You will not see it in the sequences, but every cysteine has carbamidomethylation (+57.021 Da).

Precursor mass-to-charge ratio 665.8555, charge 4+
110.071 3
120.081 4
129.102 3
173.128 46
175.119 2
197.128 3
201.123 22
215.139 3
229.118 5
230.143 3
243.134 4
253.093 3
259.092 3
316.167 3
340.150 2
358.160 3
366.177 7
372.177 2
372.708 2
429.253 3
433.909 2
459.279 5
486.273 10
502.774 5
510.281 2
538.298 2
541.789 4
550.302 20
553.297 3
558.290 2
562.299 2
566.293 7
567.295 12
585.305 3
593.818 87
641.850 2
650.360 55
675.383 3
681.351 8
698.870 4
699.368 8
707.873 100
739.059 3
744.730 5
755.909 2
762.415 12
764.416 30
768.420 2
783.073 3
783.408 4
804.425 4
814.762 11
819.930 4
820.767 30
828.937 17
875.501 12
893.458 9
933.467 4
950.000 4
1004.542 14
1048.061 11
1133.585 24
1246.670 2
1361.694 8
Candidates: {"SLLDHPVLEELDLSQNLIGDRGAR": "99%"}
Modified residues: none
Precursor error: -0.0 ppm
Backbone bonds with an ion: 18 of 23
Observed mass: 2659.393 Da
Fragment matches:
| m/z | ion |
|---|---|
| 175.119 | y1 +R |
| 459.279 | y4 +RGA |
| 230.143 | y4^2+ |
| 316.167 | y6^2+ +GD |
| 372.708 | y7^2+ +I |
| 429.253 | y8^2+ +L |
| 486.273 | y9^2+ +N |
| 550.302 | y10^2+ +Q |
| 593.818 | y11^2+ +S |
| 650.360 | y12^2+ +L |
| 433.909 | y12^3+ |
| 707.873 | y13^2+ +D |
| 764.416 | y14^2+ +L |
| 828.937 | y15^2+ +E |
| 893.458 | y16^2+ +E |
| 950.000 | y17^2+ +L |
| 1048.061 | y19^2+ +PV |
| 744.730 | y20^3+ +H |
| 783.073 | y21^3+ +D |
| 820.767 | y22^3+ +L |
| 201.123 | b2 +SL |
| 566.293 | b5 +LDH |
| 762.415 | b7 +PV |
| 875.501 | b8 +L |
| 1004.542 | b9 +E |
| 502.774 | b9^2+ |
| 1133.585 | b10 +E |
| 567.295 | b10^2+ |
| 1246.670 | b11 +L |
| 1361.694 | b12 +D |
| 681.351 | b12^2+ |
| 541.789 | y10-NH3^2+ |
| 585.305 | y11-NH3^2+ |
| 641.850 | y12-NH3^2+ |
| 698.870 | y13-H2O^2+ |
| 755.909 | y14-NH3^2+ |
| 819.930 | y15-H2O^2+ |
| 558.290 | b10-H2O^2+ |
| 173.128 | a2 |
| 538.298 | a5 |
| 197.128 | PV internal |
| 215.139 | LE-CO internal |
| 229.118 | LD internal |
| 243.134 | LE internal |
| 253.093 | DH internal |
| 259.092 | EE internal |
| 340.150 | ELD-H2O internal |
| 358.160 | ELD internal |
| 366.177 | LDH internal |
| 372.177 | LEE internal |
| 110.071 | immonium H |
| 783.408 | y21^3+ iso1 |

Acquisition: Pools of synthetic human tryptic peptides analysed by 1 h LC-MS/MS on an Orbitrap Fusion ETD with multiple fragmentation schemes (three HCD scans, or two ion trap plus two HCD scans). Sample details: run type: standard. Fragmentation method: HCD. Origin: chemical peptide synthesis.